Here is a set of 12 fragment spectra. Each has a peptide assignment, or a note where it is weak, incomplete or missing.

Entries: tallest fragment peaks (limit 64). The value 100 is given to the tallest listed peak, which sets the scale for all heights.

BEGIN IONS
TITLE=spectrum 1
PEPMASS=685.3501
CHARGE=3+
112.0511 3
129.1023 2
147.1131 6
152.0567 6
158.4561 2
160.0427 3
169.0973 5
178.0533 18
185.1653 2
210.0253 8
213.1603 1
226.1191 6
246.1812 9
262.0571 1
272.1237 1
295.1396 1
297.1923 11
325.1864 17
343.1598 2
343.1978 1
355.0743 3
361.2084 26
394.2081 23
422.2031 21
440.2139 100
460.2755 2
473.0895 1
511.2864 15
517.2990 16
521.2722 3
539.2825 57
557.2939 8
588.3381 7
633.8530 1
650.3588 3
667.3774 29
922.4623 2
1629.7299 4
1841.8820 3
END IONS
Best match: unidentified
Precursor neutral mass: 2053.028 Da

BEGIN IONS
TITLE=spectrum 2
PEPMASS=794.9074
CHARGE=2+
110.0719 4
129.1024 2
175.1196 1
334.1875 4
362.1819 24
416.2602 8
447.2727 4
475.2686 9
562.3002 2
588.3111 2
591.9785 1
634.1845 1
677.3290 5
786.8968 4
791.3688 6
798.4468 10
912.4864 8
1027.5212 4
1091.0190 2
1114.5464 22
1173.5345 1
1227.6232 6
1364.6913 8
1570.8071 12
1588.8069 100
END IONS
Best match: unidentified
Precursor neutral mass: 1587.800 Da

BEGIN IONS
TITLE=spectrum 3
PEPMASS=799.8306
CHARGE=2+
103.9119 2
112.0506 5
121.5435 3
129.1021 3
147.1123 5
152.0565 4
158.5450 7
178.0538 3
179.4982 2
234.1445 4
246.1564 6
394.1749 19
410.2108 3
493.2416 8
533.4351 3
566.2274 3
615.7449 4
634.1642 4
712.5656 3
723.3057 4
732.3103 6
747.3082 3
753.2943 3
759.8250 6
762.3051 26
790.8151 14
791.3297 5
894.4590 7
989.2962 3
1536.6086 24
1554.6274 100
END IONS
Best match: VGMGTC(cam)QGELC(cam)AC(cam)R (prob. 0.60)
Precursor neutral mass: 1597.647 Da
Matched peaks:
a2 129.1021
y4 566.2274
precursor-H2O^2 790.8151
b8 791.3297

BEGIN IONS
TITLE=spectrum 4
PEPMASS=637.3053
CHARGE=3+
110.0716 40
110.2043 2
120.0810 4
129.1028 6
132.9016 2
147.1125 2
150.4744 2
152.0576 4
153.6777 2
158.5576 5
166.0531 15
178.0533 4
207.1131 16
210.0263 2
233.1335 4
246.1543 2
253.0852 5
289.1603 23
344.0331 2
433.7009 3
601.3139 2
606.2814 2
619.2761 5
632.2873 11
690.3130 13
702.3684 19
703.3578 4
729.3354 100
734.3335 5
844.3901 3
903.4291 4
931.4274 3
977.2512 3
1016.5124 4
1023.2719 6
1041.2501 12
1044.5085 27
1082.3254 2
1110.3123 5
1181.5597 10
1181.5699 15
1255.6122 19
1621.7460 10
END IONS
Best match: RMEAINESLHPPMDNR (prob. 0.90)
Molecular formula: C78H128N26O26S2
Mass error: +0.3 ppm
Share of listed intensity explained: 57%
Species: Escherichia coli
Precursor neutral mass: 1908.894 Da
Order taken from the database: R1-I5, N6-E7, P12-D14, N15-R16
Matched peaks:
H immonium 110.0716
y2 289.1603
y7^2 433.7009
b5 601.3139
y5 632.2873
y6 729.3354
b7 844.3901
a8 903.4291
b8 931.4274
a9 1016.5124
b9 1044.5085
b10 1181.5699
b14 1621.7460

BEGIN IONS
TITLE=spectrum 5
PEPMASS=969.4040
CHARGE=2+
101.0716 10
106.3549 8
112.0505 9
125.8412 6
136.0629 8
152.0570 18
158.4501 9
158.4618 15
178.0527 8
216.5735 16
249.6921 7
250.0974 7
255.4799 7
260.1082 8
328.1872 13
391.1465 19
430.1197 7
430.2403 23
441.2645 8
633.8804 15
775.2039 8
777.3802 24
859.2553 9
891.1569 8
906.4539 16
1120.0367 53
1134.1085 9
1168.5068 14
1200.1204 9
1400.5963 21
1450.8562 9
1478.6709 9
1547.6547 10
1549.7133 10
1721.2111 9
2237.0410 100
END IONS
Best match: MMQFMTM(ox)DGTFGNPASR (prob. 0.90)
Molecular formula: C80H124N22O26S4
Mass error: -0.3 ppm
Share of listed intensity explained: 21%
Species: Escherichia coli
Precursor neutral mass: 1936.793 Da
Order taken from the database: M1-Q3, M5-T6, M7-D8, G9-N13, P14-R17
Matched peaks:
Q immonium 101.0716
b3 391.1465
y4 430.2403
y9 906.4539
y11 1168.5068
y13 1400.5963
y14 1547.6547

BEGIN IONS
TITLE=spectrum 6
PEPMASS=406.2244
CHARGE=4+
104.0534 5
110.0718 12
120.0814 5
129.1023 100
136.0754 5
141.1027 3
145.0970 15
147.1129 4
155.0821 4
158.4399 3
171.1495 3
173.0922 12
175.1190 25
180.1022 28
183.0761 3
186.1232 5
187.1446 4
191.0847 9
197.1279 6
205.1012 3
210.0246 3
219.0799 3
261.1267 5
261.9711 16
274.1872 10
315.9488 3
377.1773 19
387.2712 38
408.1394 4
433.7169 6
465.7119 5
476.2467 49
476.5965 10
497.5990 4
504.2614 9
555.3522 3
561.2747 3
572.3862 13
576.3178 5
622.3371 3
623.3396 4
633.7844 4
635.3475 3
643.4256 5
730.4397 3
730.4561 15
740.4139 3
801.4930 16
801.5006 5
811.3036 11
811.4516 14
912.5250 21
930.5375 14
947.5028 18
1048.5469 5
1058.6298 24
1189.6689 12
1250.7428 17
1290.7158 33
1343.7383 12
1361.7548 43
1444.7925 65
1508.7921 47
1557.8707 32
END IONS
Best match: LM(ox)ATMKEASAGKLVR (prob. 0.99)
Molecular formula: C68H124N20O21S2
Mass error: -0.4 ppm
Share of listed intensity explained: 46%
Species: Escherichia coli
Precursor neutral mass: 1620.868 Da
Order taken from the database: G11-K12
Matched peaks:
M immonium 104.0534
y1 175.1190
b2-CH4SO 197.1279
b2 261.1267
y2 274.1872
y3 387.2712
y5 572.3862
y6 643.4256
y7 730.4561
y8 801.4930
y9-H2O 912.5250
y9 930.5375
y10 1058.6298
y11 1189.6689
y12 1290.7158
y13-H2O 1343.7383
y13 1361.7548
y14-CH4SO 1444.7925
y14 1508.7921

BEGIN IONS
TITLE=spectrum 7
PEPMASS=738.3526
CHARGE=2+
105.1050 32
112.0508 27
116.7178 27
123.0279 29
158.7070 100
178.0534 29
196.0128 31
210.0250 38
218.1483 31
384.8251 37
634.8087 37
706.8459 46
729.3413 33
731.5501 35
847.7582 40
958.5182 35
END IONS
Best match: (pyro)-QMQM(ox)NAQAEKVAK (prob. 0.40); else (pyro)-QM(ox)QMNAQAEKVAK (prob. 0.20)
The site of the modification is ambiguous.
Precursor neutral mass: 1474.691 Da
Matched peaks (top candidate):
y2 218.1483
precursor-H2O^2 729.3413
y9 958.5182

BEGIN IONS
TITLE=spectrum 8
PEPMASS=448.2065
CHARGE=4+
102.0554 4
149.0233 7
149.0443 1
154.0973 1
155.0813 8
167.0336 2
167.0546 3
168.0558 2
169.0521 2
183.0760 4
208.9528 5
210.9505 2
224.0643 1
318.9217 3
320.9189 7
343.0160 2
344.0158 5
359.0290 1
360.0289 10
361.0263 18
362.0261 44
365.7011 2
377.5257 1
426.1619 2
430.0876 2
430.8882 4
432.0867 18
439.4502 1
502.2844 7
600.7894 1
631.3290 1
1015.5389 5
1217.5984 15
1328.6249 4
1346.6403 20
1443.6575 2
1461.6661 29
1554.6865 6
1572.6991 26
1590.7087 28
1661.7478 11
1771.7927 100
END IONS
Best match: QAEDESDREVEGGRGR (prob. 0.99)
Molecular formula: C68H112N26O31
Mass error: -1.0 ppm
Share of listed intensity explained: 39%
Species: Escherichia coli
Precursor neutral mass: 1788.797 Da
Order taken from the database: R8-E9, G12-R16
Matched peaks:
E immonium 102.0554
b2-NH3 183.0760
y7^2 365.7011
y10^3 377.5257
b4-H2O 426.1619
y5 502.2844
y11-NH3^2 600.7894
y6 631.3290
y9 1015.5389
y11 1217.5984
y12-H2O 1328.6249
y12 1346.6403
y13-H2O 1443.6575
y13 1461.6661
y14-H2O 1572.6991
y14 1590.7087
y15 1661.7478

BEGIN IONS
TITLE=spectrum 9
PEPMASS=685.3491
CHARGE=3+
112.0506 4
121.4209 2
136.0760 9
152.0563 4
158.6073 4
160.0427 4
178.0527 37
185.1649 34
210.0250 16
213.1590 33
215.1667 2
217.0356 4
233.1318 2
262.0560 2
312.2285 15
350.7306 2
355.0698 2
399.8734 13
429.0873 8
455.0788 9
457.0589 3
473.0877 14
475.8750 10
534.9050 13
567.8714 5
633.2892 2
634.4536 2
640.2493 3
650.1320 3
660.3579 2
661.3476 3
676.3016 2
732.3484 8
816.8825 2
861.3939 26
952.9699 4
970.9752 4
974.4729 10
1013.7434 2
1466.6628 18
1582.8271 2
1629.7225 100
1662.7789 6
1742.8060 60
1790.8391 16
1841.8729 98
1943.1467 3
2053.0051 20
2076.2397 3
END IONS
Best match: IVVIYTTGSQATMDERNR (prob. 0.90)
Molecular formula: C86H144N26O30S
Mass error: -0.4 ppm
Share of listed intensity explained: 57%
Species: Escherichia coli
Precursor neutral mass: 2053.025 Da
Order taken from the database: T6-R18
Matched peaks:
Y immonium 136.0760
a2 185.1649
b2 213.1590
b3 312.2285
y17^2 970.9752
y13 1466.6628
y14 1629.7225
y15 1742.8060
y16 1841.8729

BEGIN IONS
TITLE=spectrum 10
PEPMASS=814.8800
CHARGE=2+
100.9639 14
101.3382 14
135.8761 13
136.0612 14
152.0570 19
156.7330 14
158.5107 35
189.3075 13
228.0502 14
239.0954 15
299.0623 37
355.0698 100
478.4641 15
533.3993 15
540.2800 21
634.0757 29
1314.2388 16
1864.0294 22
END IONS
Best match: none found
Precursor neutral mass: 1627.745 Da

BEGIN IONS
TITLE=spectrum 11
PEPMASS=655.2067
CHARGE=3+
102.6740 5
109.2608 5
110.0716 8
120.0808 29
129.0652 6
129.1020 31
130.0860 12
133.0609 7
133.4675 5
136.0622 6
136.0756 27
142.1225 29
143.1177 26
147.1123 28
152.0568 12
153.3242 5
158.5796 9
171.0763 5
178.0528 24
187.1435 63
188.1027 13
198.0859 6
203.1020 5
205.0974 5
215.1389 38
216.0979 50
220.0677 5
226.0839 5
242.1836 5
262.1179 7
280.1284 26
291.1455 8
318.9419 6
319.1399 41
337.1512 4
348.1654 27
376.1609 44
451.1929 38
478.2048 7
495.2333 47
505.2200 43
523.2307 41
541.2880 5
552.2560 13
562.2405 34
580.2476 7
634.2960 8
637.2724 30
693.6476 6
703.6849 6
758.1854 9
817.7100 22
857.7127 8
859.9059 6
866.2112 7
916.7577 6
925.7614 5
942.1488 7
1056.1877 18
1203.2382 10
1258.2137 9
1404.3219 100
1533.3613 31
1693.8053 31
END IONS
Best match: no confident match
Precursor neutral mass: 1962.598 Da

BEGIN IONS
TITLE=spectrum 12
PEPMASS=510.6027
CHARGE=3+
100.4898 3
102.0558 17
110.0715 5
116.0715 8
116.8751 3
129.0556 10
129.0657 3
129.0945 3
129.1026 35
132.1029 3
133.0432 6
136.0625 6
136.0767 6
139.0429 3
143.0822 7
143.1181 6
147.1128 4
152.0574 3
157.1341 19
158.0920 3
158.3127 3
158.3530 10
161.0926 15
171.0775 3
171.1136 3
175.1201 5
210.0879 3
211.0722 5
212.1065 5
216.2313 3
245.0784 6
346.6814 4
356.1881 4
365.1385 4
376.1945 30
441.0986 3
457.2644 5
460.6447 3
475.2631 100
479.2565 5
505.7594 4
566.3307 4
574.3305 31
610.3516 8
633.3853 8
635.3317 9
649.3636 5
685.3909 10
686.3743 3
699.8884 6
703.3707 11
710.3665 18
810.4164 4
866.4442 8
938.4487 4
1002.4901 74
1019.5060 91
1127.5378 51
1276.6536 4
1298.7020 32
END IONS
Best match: EAAKALGADEVVNSR (prob. 0.90)
Molecular formula: C63H108N20O24
Mass error: +1.1 ppm
Share of listed intensity explained: 27%
Species: Escherichia coli
Precursor neutral mass: 1528.786 Da
Order taken from the database: E1-D9, N13-S14
Matched peaks:
a1 102.0558
y1-NH3 158.0920
y1 175.1201
y3 376.1945
y4 475.2631
b6-H2O 566.3307
y5 574.3305
y6 703.3707
b10-H2O 938.4487

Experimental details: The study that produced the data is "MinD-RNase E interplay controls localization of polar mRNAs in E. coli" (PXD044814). Species: Escherichia coli. The study asks which proteins localize E. coli mRNAs to the cell poles. Polar transcripts tagged with MS2 binding sites, or an untagged binding-site control, were expressed in a minicell-producing strain. Proteins bound to MS2-GFP were pulled down from purified minicells with anti-GFP and identified by LC-MS/MS. enzyme=trypsin. The instrument was Q Exactive Plus. Multiply charged fragments may be listed at their singly charged m/z, since the data were charge-deconvoluted.